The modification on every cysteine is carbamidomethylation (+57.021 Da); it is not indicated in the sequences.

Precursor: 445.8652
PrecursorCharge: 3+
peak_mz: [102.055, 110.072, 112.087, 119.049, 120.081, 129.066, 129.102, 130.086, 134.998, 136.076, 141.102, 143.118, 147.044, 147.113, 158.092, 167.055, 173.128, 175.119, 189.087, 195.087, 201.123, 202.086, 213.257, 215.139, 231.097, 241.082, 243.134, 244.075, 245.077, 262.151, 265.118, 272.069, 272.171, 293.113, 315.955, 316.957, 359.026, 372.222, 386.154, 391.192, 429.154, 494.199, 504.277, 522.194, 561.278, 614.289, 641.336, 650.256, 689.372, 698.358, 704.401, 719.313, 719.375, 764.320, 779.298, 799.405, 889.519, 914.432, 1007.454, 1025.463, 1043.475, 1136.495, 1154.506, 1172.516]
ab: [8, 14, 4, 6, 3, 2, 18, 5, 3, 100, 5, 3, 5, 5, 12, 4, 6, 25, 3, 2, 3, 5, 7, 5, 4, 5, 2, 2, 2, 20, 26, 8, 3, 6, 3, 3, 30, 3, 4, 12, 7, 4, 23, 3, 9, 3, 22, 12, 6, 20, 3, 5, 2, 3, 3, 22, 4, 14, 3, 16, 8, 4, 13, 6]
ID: YEEDTGHLESR
Match confidence: 99%
Bonds covered: 10 of 10 | Precursor neutral mass: 1334.574 Da
Peak assignments:
mz,ion
102.055,Imm-E
110.072,Imm-H
112.087,Imm-R-17
136.076,Imm-Y
158.092,y1-17
175.119,y1
195.087,internal GH
215.139,internal LE-28
243.134,internal LE
245.077,internal ED
262.151,y2
265.118,a2
293.113,b2
391.192,y3
504.277,y4
641.336,y5
698.358,y6
799.405,y7
914.432,y8
1025.463,y9-18
1043.475,y9
1154.506,y10-18
1172.516,y10

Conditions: The specimen is from Nicotiana benthamiana. Sample conditions: material: leaf; extract: streptavidin-enriched biotinylated proteins; treatment: biotin labelling; method: Q Exactive HF, top7; pooled peak list. The proteins underwent trypsin digestion. Fragments with a clear isotope pattern were recalculated as singly charged ions.